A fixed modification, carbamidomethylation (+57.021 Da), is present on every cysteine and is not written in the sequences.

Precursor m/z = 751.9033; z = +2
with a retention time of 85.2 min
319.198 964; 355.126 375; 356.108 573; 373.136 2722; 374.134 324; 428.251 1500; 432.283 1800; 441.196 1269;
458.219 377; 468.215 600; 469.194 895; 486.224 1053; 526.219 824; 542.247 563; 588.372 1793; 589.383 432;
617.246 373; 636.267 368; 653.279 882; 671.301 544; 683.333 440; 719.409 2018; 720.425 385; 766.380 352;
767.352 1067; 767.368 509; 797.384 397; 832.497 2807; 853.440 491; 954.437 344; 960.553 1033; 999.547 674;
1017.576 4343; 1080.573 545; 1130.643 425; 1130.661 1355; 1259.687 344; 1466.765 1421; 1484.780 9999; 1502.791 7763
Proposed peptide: QDEIGQLMGVLATK (firm, 99%)
Theoretical neutral mass: 1501.7810 Da
Precursor error: +7.3 ppm
Explained intensity: 59%
Bonds covered: 8 of 13
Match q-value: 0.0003
Neutral mass: 1501.792 Da
Order taken from the database: Q1-E3, G9-V10, A12-K14
Fragment annotation:
319.198 → y3
355.126 → b3-H2O
356.108 → b3-NH3
373.136 → b3
432.283 → y4
469.194 → b4-NH3
486.224 → b4
526.219 → b5-NH3
588.372 → y6
671.301 → b6
719.409 → y7
766.380 → b7-H2O
767.352 → b7-NH3
832.497 → y8
954.437 → b9-H2O
960.553 → y9
1017.576 → y10
1130.661 → y11
1502.791 → precursor

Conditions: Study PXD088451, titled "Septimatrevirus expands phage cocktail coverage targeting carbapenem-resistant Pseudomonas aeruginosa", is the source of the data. enzyme=trypsin. Spectra were acquired on timsTOF HT.